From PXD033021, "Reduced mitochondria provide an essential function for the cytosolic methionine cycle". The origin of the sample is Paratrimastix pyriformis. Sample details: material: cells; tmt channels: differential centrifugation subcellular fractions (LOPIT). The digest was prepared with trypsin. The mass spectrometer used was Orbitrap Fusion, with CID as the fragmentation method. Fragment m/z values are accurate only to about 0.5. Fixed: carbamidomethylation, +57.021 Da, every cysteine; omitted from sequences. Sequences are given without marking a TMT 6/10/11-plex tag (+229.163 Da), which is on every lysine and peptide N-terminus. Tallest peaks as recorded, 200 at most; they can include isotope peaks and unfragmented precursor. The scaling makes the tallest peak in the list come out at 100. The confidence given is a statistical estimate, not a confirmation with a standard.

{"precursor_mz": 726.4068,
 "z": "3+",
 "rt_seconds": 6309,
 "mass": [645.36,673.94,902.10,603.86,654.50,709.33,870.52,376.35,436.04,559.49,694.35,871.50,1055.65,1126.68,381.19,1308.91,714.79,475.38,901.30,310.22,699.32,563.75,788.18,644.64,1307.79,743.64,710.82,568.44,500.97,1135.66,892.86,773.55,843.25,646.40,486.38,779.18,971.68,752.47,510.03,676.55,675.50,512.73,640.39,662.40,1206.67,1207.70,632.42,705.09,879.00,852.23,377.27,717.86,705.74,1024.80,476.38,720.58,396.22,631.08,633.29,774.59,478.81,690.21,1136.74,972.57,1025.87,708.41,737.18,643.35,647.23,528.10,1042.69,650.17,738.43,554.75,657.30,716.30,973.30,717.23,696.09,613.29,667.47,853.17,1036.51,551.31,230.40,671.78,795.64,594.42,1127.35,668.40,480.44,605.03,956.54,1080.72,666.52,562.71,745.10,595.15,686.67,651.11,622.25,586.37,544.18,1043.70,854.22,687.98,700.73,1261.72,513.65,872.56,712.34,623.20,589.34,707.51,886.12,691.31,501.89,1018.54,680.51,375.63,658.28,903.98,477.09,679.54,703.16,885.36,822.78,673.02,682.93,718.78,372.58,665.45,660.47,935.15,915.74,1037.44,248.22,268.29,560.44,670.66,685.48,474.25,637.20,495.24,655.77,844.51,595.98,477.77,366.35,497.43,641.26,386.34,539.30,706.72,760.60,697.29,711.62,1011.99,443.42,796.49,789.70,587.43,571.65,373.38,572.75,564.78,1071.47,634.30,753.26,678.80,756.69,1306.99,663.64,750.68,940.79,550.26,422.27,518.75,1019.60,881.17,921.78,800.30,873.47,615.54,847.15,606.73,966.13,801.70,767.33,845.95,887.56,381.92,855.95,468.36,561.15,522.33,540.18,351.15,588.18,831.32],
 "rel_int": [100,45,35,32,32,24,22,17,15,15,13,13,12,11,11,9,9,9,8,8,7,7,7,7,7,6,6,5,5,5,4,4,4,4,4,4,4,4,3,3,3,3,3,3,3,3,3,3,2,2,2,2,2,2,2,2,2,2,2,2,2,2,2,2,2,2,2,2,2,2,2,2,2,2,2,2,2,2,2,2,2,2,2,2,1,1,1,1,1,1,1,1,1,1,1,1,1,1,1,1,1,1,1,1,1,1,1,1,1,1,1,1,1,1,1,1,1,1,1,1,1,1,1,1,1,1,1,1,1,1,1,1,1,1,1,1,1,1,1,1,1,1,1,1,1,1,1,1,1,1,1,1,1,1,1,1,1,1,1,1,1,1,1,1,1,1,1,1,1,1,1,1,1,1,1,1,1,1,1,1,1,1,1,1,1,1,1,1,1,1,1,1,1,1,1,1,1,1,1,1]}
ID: SWM[Oxidation]SPTTVATPVAQVK
Probability: 99%
Modifications: oxidation on M3
Formula: C92[13C]8H163N21[15N]2O28S
Error: +0.8 ppm
Intensity explained: 46%
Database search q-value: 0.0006
Source protein: Aldehyde dehydrogenase (PAPYR_6856, A0ABQ8UEA7)
Order taken from the database: S1-V8
Identified fragments: {"376.35": "y(1)", "377.27": "y(1) isotope", "436.04": "y(6)(2+)", "475.38": "y(2)", "476.38": "y(2) isotope", "559.49": "b(8)-18(2+)", "568.44": "b(8)(2+)", "603.86": "b(9)(2+)", "632.42": "b(3)-18", "645.36": "b(10)-18(2+)", "654.50": "b(10)(2+)", "709.33": "a(4)", "752.47": "b(12)(2+)", "773.55": "y(5)", "774.59": "y(5) isotope", "788.18": "b(13)(2+)", "852.23": "b(14)(2+)", "870.52": "y(6)", "871.50": "y(6) isotope", "901.30": "b(15)(2+)", "971.68": "y(7)", "972.57": "y(7) isotope", "1135.66": "b(8)", "1136.74": "b(8) isotope", "1206.67": "b(9)", "1207.70": "b(9) isotope", "1307.79": "b(10)"}